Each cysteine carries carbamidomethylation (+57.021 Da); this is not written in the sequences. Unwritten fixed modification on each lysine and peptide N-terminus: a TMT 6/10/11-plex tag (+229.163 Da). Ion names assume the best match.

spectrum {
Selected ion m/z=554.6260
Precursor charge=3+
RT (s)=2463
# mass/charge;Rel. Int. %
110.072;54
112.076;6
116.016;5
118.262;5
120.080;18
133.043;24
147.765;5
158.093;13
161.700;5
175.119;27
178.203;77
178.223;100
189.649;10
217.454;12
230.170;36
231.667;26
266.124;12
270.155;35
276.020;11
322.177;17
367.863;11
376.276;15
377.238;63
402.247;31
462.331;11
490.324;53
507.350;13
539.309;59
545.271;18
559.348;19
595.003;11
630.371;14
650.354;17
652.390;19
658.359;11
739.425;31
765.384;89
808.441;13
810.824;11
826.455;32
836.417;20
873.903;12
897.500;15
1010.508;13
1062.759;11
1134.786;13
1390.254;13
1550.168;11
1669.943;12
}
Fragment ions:
m/z 175.12: y1 +R
m/z 402.25: y3 +QV
m/z 539.31: y4 +H
m/z 270.16: y4^2+
m/z 652.39: y5 +L
m/z 739.43: y6 +S
m/z 826.46: y7 +S
m/z 897.50: y8 +A
m/z 377.24: b1 +F
m/z 490.32: b2 +I
m/z 650.35: b3 +C
m/z 765.38: b4 +D
m/z 836.42: b5 +A
m/z 158.09: y1-NH3
m/z 808.44: y7-H2O
m/z 462.33: a2
m/z 266.12: HQ internal
m/z 110.07: immonium H
m/z 120.08: immonium F
m/z 133.04: immonium C(cam)
m/z 230.17: whole tag
Potential peptides: {"FICDASSLHQVR": "99%"}
Theoretical neutral mass: 1660.8558 Da | Share of listed intensity explained: 58% | From protein: Translational activator of cytochrome c oxidase 1 (Taco1, Q8K0Z7) | Stretches of unproven order: Q10-V11

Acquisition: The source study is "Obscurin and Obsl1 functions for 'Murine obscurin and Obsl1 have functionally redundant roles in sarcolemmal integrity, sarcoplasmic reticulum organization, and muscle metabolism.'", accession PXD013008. Taxonomy: Mus musculus. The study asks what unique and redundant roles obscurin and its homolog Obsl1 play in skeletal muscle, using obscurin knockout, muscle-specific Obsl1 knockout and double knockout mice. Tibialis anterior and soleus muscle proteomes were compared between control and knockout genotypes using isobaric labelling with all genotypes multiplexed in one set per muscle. Conditions of this sample: run type: fraction series; material: tibialis anterior muscle. Digestion protease: trypsin. Fragmentation by HCD; spectra measured on LTQ Orbitrap Elite.